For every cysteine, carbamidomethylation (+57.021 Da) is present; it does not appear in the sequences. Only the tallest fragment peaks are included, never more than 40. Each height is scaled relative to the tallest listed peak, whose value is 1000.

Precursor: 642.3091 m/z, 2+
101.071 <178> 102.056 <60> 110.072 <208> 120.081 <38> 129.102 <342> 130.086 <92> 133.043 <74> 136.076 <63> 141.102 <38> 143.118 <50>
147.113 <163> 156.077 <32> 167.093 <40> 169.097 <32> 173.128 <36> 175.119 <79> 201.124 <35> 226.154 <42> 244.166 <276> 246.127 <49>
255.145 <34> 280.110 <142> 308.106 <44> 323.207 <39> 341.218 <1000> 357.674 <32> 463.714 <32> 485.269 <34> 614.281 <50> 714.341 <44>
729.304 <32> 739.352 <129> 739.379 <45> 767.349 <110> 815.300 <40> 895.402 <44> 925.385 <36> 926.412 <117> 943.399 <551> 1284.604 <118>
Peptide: KGPSEDDVDPPK, 90%
Modified residues: none; Elemental formula: C54H86N14O22; Monoisotopic mass: 1282.6041 Da; Bonds covered: 5 of 11; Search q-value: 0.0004
Fragment ions: y1 +K = 147.113, y2 +P = 244.166, y3 +P = 341.218, b6 = 614.281, b7 +D = 729.304, b9 +VD = 943.399, y1-H2O = 129.102, y1-NH3 = 130.086, y2-H2O = 226.154, y3-H2O = 323.207, y7-H2O = 767.349, b2-NH3 = 169.097, b9-H2O = 925.385, imm(E) = 102.056

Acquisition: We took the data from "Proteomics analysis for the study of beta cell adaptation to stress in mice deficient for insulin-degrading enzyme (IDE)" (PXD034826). The sample derives from Mus musculus. Experimental condition: strain: NOD; material: pancreatic islets. Proteolytic enzyme: trypsin. Instrument | timsTOF. Charge deconvolution was applied to those fragments whose charge was readable.